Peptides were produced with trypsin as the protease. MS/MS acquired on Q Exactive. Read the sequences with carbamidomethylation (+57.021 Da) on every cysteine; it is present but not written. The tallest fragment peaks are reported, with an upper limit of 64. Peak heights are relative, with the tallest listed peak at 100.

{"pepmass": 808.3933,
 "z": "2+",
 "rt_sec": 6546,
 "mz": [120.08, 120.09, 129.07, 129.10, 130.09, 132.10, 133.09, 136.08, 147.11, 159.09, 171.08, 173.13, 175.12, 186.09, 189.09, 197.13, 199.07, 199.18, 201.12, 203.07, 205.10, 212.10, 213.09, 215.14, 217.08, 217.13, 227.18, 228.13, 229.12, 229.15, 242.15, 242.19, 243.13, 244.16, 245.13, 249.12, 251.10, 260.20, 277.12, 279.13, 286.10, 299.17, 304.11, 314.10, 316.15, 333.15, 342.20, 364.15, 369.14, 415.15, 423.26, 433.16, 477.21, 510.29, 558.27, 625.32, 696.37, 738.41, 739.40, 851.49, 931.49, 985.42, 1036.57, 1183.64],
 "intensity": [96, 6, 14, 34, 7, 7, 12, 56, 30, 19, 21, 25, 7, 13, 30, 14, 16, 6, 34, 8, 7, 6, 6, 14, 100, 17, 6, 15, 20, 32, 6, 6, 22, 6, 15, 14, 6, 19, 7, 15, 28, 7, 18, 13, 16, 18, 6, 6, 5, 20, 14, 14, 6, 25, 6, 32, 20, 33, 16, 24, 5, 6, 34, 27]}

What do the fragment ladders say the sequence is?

Neutral mass 1614.772 Da (precursor m/z 808.3933, 2+).

y ladder (C-terminus first), start = water + proton (19.018):
y1 147.11: +128.09 = K
y2 260.20: +113.09 = L/I
y3 423.26: +163.06 = Y
y4 510.29: +87.03 = S
y5 625.32: +115.03 = D
y6 738.41: +113.09 = L/I
y7 851.49: +113.08 = L/I
y9 1036.57: +185.08 = a gap, perhaps A + N, or G + Q
y10 1183.64: +147.07 = F
Last y ion to MH+: 432.14 = a gap, left open

Series: b; read from: N-terminus; start: a proton (1.007):
b2 217.08: +216.07 = a gap, perhaps D + T, or E + S
b3 304.11: +87.03 = S
b4 433.16: +129.05 = E

That gives (216.07 Da)SEF(185.08 Da)LLDSYLK; these steps do not settle the rest. I and L are not distinguished.

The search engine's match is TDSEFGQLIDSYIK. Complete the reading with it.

216.07 = TD (calculated 216.075)
185.08 = GQ (calculated 185.080)
Its calculated mass is 1614.778 Da, and the precursor gives 1614.772.

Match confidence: high
Marked peaks:
120.08: immonium F
129.10: y1-H2O
130.09: y1-NH3
136.08: immonium Y
147.11: y1
186.09: internal-GQ
189.09: a2
199.07: b2-H2O
199.18: internal-LI-CO
201.12: internal-ID-CO
203.07: internal-DS
205.10: internal-FG
217.08: b2
227.18: internal-LI
229.12: internal-ID
242.15: internal-QL
242.19: y2-H2O
249.12: internal-EF-CO
251.10: internal-SY
260.20: y2
277.12: internal-EF
286.10: b3-H2O
299.17: internal-GQL
304.11: b3
316.15: internal-IDS
333.15: internal-FGQ
342.20: internal-LID
364.15: internal-SEF
415.15: b4-H2O
423.26: y3
433.16: b4
510.29: y4
625.32: y5
738.41: y6
851.49: y7
1036.57: y9
1183.64: y10